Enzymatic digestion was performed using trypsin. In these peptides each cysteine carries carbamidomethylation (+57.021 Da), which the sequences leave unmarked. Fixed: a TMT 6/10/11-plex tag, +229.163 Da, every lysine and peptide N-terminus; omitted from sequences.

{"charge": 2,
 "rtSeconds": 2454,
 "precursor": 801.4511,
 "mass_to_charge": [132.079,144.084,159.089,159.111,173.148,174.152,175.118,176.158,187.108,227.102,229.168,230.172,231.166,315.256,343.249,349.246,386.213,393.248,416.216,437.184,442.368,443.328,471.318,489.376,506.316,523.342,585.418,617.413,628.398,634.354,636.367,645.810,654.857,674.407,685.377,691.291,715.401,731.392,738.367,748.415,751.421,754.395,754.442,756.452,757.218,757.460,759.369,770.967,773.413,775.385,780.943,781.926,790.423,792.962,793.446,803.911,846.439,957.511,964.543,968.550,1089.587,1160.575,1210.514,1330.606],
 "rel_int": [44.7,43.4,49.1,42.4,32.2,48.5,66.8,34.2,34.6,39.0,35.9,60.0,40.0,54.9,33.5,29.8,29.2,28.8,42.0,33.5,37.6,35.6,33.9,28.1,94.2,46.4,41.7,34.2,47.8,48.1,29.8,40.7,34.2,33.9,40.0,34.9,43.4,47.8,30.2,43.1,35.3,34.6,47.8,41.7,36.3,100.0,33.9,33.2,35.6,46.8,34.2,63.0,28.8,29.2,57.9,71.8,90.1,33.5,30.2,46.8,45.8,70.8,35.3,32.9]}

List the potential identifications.
1) LVWQPDEEK [good]

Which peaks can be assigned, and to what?
Imm-W at 159.09; a_1+ at 315.26; b_1+ at 343.25; b_3+ at 628.40; y_3+ at 634.35; b_4+ at 756.45; y_5+ at 846.44; b_6+ at 968.55; y_7+ at 1160.58

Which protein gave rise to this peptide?
IAA-amino acid hydrolase-like (HaLaN_16999, A0A699ZK54, Haematococcus lacustris), residues 121 to 129 (not unique: other genes encoding it, 1).

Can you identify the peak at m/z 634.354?
m/z: 634.354 | Ion: y_3+ | Description: the last 3 residues (EEK), charge 1+

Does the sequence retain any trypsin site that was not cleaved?
Count: 0.

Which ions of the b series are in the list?
b1, b3, b4 and b6.